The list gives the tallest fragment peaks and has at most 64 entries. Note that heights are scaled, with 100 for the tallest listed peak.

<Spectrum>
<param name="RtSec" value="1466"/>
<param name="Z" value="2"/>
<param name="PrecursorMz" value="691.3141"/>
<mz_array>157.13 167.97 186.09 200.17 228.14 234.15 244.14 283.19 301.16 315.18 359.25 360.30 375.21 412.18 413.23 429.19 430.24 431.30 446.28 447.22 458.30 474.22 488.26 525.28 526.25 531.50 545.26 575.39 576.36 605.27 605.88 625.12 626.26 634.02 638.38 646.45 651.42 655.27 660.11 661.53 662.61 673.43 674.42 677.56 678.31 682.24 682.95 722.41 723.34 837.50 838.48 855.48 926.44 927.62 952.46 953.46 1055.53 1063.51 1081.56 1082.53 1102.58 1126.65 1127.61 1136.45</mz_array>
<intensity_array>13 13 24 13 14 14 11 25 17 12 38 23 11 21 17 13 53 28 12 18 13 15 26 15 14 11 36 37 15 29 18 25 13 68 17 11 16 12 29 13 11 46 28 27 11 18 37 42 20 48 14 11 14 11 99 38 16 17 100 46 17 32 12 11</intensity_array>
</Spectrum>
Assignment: DGKEDDFSGAGGVK
Posterior probability: 99%
Other candidates: nothing close
Mods: none; Formula: C57H88N16O24; Mass error: -1.5 ppm; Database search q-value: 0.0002; Order not shown by the fragments: G2-K3, V13-K14
Peak labels: y2-H2O = 228.14 | b3-H2O = 283.19 | b3 = 301.16 | y4 = 360.30 | b4-H2O = 412.18 | b4 = 430.24 | y5 = 431.30 | y6 = 488.26 | b5 = 545.26 | y7 = 575.39 | y7 isotope = 576.36 | y13++ = 634.02 | prec-H2O++ = 682.24 | y8 = 722.41 | y8 isotope = 723.34 | y9 = 837.50 | y9 isotope = 838.48 | y10 = 952.46 | y10 isotope = 953.46 | y11-H2O = 1063.51 | y11 = 1081.56 | y11 isotope = 1082.53 | b12 = 1136.45

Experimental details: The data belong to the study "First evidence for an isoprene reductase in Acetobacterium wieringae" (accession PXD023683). Protein digestion was performed with trypsin. Mass spectrometer: Orbitrap Fusion Lumos. Fragmentation method: HCD. Fragments were measured at unit resolution, so match them within 0.5 m/z.